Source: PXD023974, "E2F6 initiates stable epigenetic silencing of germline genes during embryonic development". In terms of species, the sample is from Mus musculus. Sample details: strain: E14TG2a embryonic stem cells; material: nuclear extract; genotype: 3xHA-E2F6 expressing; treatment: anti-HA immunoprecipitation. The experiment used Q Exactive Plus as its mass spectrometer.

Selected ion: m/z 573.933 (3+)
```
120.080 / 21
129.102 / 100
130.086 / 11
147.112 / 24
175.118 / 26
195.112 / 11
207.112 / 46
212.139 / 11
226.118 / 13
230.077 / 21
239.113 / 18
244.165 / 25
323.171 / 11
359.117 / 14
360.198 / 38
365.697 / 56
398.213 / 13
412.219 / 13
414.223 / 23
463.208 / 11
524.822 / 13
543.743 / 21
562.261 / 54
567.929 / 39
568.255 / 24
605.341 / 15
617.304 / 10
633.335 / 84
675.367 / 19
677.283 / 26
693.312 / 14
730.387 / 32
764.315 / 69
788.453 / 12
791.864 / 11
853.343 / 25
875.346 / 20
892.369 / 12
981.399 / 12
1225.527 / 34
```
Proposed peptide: HTGAKPFQC(+57.02)MVC(+57.02)QR (0.99)
PTMs: carbamidomethylation on C9 and carbamidomethylation on C12
Monoisotopic mass: 1718.7803 Da
Matched intensity: 22%
Source protein: Krueppel-like factor 5 (Klf5, Q9Z0Z7)
Residues: 416-429
Organism: Mus musculus
Residues the ladder does not order: G3-K5, P6-F7, M10-V11, C12-Q13
Marked peaks: 120.080 = imm. F | 175.118 = y1 | 239.113 = b2 | 463.208 = y3 | 567.929 = p-H2O+++ | 568.255 = p-NH3+++ | 693.312 = y5 | 791.864 = y13++ | 853.343 = y6 | 981.399 = y7 | 1225.527 = y9